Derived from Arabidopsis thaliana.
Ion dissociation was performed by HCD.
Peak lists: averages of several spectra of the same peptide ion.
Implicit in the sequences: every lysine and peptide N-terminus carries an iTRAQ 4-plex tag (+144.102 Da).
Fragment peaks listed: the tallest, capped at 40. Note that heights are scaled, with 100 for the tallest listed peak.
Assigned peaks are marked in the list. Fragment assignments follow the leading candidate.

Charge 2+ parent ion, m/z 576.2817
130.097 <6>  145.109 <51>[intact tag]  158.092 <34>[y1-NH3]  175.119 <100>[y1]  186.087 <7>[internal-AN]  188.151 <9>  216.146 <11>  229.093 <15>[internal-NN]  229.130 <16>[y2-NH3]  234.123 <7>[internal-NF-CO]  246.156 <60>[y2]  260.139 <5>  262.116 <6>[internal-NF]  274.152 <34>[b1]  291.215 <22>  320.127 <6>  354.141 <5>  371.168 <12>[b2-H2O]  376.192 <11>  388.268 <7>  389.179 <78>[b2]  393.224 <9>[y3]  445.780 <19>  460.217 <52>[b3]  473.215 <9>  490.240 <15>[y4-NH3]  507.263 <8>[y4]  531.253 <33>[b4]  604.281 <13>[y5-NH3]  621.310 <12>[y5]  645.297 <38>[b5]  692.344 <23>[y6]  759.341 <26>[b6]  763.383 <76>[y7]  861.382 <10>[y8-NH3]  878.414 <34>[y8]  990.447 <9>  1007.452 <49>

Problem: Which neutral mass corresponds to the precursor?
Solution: Subtract 1.00728 from the m/z and multiply the result by 2: 1150.549 Da.

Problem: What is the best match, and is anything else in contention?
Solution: EDAANNFAR
ID confidence: firm

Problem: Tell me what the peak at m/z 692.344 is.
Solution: The identity of the m/z 692.344 peak is y6: the last 6 residues (ANNFAR), charge 1+.

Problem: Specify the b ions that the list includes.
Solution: b1, b2, b3, b4, b5 and b6.

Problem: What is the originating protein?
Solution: Tubulin alpha-2 chain (TUBA2, B9DGT7), residues 97 to 105; it is shared, with other genes numbering 5.

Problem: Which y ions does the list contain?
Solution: y1, y2, y3, y4, y5, y6, y7 and y8.